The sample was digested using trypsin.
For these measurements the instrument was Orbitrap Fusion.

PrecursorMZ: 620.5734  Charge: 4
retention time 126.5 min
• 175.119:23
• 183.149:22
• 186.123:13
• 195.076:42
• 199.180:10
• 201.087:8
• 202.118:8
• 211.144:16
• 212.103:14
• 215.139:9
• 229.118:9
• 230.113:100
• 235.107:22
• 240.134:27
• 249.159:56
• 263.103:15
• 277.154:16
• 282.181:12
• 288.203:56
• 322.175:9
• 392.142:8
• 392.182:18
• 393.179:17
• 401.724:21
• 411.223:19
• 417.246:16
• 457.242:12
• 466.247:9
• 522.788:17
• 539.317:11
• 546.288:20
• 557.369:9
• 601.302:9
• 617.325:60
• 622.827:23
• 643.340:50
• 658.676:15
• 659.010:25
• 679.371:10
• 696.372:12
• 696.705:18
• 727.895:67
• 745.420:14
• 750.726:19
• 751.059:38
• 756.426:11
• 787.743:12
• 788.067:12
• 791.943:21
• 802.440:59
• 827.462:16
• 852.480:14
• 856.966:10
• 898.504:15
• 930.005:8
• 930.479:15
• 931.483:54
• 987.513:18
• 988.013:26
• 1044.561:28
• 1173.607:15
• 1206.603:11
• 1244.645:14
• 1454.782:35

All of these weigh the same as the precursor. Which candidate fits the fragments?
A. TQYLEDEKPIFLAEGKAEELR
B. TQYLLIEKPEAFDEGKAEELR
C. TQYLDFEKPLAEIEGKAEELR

It is C, TQYLDFEKPLAEIEGKAEELR. b and y ions matched to peaks: 16 for A, 16 for B and 26 for C.

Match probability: 0.99
Marked peaks: b2 (230.113), y13^2+ (727.895), y5 (617.325), y7 (802.440), y2 (288.203), int YL-CO (249.159), y8 (931.483), y19^3+ isotope (751.059), y13 (1454.782), y9 (1044.561), y17^2+ isotope (988.013), y17^3+ isotope (659.010), y1 (175.119), y11^2+ (622.827), int PL-CO (183.149), int DF-CO (235.107), y14^2+ (791.943), y7^2+ (401.724), y4 (546.288), y19^3+ (750.726), int PLAE (411.223), int YLD (392.182), y18^3+ isotope (696.705), y17^2+ (987.513), b3 (393.179), y9^2+ (522.788), int YL (277.154), int PL (211.144), y3 (417.246), int DF (263.103), y17^3+ (658.676), y10 (1173.607), b2-H2O (212.103), y11 (1244.645), y6 (745.420), int GK (186.123), int PLA (282.181), y18^3+ (696.372), y8-H2O^2+ (457.242), y12^2+ (679.371), int LD (229.118), y8^2+ (466.247), int AE (201.087), a2 (202.118), y16^2+ (930.005), int DFE (392.142)